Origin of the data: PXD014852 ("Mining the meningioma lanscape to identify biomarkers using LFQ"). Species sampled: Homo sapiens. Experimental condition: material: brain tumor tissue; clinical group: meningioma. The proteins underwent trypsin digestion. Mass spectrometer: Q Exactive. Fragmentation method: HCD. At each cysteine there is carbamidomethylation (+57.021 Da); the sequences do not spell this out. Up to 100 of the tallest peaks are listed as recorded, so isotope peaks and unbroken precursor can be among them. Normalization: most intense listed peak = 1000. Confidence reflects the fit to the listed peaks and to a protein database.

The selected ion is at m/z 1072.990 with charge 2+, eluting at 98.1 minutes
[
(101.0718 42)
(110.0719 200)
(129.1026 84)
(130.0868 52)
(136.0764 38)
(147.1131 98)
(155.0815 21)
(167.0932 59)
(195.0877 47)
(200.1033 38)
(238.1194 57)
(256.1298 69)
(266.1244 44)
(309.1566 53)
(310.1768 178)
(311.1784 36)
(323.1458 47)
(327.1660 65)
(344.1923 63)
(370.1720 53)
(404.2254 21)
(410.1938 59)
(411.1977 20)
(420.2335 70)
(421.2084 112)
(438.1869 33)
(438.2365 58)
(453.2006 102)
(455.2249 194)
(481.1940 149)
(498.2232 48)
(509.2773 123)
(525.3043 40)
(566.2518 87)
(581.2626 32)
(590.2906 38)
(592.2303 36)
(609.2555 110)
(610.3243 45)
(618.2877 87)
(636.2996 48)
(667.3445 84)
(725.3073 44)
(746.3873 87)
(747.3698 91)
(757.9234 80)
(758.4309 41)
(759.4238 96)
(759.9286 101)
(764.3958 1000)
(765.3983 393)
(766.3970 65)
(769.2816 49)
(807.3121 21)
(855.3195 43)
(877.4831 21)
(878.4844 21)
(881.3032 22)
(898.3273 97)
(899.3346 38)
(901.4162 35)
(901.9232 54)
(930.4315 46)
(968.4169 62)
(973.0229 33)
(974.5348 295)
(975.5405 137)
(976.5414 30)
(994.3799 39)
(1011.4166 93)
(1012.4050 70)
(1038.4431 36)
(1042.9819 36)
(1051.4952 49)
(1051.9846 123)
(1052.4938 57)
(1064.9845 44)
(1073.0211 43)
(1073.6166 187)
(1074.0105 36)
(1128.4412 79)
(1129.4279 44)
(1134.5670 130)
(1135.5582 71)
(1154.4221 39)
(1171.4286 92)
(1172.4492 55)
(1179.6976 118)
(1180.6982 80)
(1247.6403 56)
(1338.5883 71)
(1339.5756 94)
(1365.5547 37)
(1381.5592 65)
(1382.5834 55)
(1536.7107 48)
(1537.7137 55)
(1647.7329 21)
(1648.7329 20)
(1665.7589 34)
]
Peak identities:
* 147.1131 = y1 +K
* 310.1768 = y2 +Y
* 438.2365 = y3 +Q
* 509.2773 = y4 +A
* 610.3243 = y5 +T
* 667.3445 = y6 +G
* 764.3958 = y7 +P
* 877.4831 = y8 +L
* 974.5348 = y9 +P
* 1134.5670 = y10 +C
* 1247.6403 = y11 +L
* 1536.7107 = y13 +CE
* 901.4162 = y15^2 +HQ
* 481.1940 = b4
* 609.2555 = b5 +Q
* 769.2816 = b6 +C
* 898.3273 = b7 +E
* 1011.4166 = b8 +L
* 1171.4286 = b9 +C
* 1381.5592 = b11 +PL
* 129.1026 = y1-H2O
* 130.0868 = y1-NH3
* 421.2084 = y3-NH3
* 746.3873 = y7-H2O
* 747.3698 = y7-NH3
* 1647.7329 = y14-NH3
* 592.2303 = b5-NH3
* 881.3032 = b7-NH3
* 994.3799 = b8-NH3
* 1154.4221 = b9-NH3
* 453.2006 = a4
* 581.2626 = a5
* 155.0815 = internal PG
* 167.0932 = internal GH-CO
* 195.0877 = internal GH
* 200.1033 = internal AQ
* 238.1194 = internal PGT-H2O
* 256.1298 = internal PGT
* 266.1244 = internal HQ
* 323.1458 = internal GHQ
* 327.1660 = internal PGTA
* 455.2249 = internal PGTAQ
* 618.2877 = internal PGTAQY
* 101.0718 = immonium Q
* 110.0719 = immonium H
* 136.0764 = immonium Y
* 311.1784 = y2 iso1
* 765.3983 = y7 iso1
* 766.3970 = y7 iso2
* 878.4844 = y8 iso1
* 899.3346 = b7 iso1
* 901.9232 = y15^2 iso1
* 975.5405 = y9 iso1
* 976.5414 = y9 iso2
* 1537.7137 = y13 iso1
* 1648.7329 = y14-NH3 iso1
Peptide matches:
  [Carbamyl]-GWGHQCELCPLPGTAQYK 0.85
  something unlisted 0.15
Monoisotopic mass: 2143.9568 Da | Intensity explained: 67% | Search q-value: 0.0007 | Protein match: Fibrillin-2 (FBN2, P35556) | Residues whose order the peaks leave open: G1-G3